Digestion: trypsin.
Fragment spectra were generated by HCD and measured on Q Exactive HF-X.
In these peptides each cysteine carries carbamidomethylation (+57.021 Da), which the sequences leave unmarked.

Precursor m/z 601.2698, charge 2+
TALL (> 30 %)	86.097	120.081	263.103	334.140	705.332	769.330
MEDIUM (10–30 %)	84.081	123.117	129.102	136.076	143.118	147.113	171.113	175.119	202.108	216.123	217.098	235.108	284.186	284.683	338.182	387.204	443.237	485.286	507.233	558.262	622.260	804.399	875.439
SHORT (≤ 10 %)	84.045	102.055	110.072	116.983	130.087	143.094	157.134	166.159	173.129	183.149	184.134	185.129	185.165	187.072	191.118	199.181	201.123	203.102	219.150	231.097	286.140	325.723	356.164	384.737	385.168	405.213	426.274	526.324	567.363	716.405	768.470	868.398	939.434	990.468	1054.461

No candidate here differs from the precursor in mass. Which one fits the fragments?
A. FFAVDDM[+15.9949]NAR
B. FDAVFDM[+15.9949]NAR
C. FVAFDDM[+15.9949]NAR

Selected: B, FDAVFDM[+15.9949]NAR. Counting the matched b and y ions gives 4 for A, 10 for B and 4 for C.

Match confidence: firm
Fragment ions:
b2+ 263.103
imm(F) 120.081
b3+ 334.140
y6+ 769.330
y6-CH4SO+ 705.332
a2+ 235.108
int(AV-CO) 143.118
y1+ 175.119
y5+ 622.260
y5-CH4SO+ 558.262
y4-CH4SO+ 443.237
y8-CH4SO+ 875.439
y7-CH4SO+ 804.399
y4+ 507.233
int(AV) 171.113
y7+ 868.398
y8+ 939.434
y6++ 385.168
int(DA) 187.072
int(DAV) 286.140
y9+ 1054.461
y9-CH4SO+ 990.468